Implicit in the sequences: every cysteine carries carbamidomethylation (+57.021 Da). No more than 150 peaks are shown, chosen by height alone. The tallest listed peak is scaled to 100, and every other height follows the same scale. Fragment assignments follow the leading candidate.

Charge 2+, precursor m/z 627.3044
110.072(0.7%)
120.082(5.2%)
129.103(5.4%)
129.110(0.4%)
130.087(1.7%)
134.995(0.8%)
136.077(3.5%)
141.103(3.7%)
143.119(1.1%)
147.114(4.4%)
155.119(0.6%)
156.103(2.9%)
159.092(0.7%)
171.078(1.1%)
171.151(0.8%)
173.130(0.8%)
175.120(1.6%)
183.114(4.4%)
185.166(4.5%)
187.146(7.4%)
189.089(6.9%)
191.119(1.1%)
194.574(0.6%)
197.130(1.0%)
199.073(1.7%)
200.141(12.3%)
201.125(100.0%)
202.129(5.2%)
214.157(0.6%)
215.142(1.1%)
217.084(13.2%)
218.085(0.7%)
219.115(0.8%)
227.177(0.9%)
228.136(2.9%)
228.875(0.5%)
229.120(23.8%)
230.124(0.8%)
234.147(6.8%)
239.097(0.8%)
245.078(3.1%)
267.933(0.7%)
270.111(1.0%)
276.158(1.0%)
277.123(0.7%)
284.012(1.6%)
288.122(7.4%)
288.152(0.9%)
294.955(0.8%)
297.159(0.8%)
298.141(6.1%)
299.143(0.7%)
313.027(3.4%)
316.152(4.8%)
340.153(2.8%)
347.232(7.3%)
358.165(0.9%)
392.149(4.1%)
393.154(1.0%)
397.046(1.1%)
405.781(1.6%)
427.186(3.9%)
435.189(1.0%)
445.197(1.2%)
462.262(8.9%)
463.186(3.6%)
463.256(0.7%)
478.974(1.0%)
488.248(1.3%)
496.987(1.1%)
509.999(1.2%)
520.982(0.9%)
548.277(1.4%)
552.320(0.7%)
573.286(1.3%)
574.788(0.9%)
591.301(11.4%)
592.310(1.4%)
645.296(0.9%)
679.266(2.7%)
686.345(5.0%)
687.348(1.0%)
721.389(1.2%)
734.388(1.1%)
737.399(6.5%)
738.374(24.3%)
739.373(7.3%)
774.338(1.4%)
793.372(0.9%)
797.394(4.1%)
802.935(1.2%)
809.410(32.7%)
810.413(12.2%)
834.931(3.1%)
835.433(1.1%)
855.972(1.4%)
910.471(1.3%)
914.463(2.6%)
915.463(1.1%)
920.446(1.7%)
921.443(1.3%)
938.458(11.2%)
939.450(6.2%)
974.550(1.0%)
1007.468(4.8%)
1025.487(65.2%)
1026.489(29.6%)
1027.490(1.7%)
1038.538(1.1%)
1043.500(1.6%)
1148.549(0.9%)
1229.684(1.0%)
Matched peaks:
  147.114 y1
  234.147 y2
  347.232 y3
  462.262 y4
  591.301 y5
  738.374 y6
  809.410 y7
  938.458 y8
  1025.487 y9
  229.120 b2
  316.152 b3
  445.197 b4
  129.103 y1-H2O
  130.087 y1-NH3
  920.446 y8-H2O
  1007.468 y9-H2O
  298.141 b3-H2O
  427.186 b4-H2O
  645.296 b6-H2O
  774.338 b7-H2O
  201.125 a2
  189.089 internal-SE-CO
  191.119 internal-AF-CO
  199.073 internal-SE-H2O
  217.084 internal-SE
  219.115 internal-AF
  245.078 internal-ED
  270.111 internal-SEA-H2O
  277.123 internal-FE
  288.122 internal-SEA
  340.153 internal-EDL-H2O
  358.165 internal-EDL
  392.149 internal-FED
  435.189 internal-SEAF
  463.186 internal-AFED
  120.082 imm(F)
  202.129 a2 M+1
  218.085 internal-SE M+1
  230.124 b2 M+1
  299.143 b3-H2O M+1
  393.154 internal-FED M+1
  592.310 y5 M+1
  739.373 y6 M+1
  810.413 y7 M+1
  921.443 y8-H2O M+1
  1026.489 y9 M+1
  1027.490 y9 M+2
Leading candidate: N(+0.98)ISEAFEDLSK
How sure: 99%
Also possible: none in contention
Modified residues: deamidation on N1; Elemental formula: C54H84N12O22; Source protein: Vacuolar protein-sorting-associated protein 36 (VPS36, Q86VN1); Residues: 173-183; Organism: Homo sapiens

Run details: Origin (species): Homo sapiens. Proteins were cut into peptides with trypsin. Precursor fragmentation: HCD.